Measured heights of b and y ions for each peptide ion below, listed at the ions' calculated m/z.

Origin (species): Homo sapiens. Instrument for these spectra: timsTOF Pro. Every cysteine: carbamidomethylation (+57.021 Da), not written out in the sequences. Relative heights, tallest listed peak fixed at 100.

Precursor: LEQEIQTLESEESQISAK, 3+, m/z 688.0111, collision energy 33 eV
243.134	100	b2
305.182	23	y3
371.193	26	b3
418.266	54	y4
489.741	41	y9^2
500.235	75	b4
546.325	41	y5
613.319	33	b5
633.357	45	y6
661.328	43	y12^2
741.378	33	b6
762.399	51	y7
842.425	12	b7
891.442	17	y8
955.509	12	b8
978.474	48	y9
1107.516	30	y10
1171.584	26	b10
1300.627	28	b11

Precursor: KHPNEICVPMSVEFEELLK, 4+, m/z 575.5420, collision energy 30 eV
260.197	78	y2
266.161	60	b2
373.281	76	y3
454.242	79	y7^2
502.324	79	y4
538.271	35	b9^2
603.792	70	b10^2
606.299	62	b5
631.366	56	y5
647.308	48	b11^2
696.842	80	b12^2
719.383	61	b6
778.435	83	y6
879.414	33	b7
907.477	100	y7
978.483	46	b8

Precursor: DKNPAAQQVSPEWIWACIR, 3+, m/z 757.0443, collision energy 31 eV
358.172	63	b3
409.721	70	y6^2
448.234	46	y3
520.262	61	b10^2
526.262	44	b5
597.299	54	b6
615.808	83	y9^2
659.324	96	y10^2
705.350	41	y5
725.358	100	b7
726.349	75	b13^2
782.891	54	b14^2
818.434	46	y6
836.917	38	y13^2
853.416	85	b8
872.435	82	y14^2
952.485	31	b9
1004.513	49	y7
1039.517	57	b10
1136.569	17	b11
1230.609	22	y9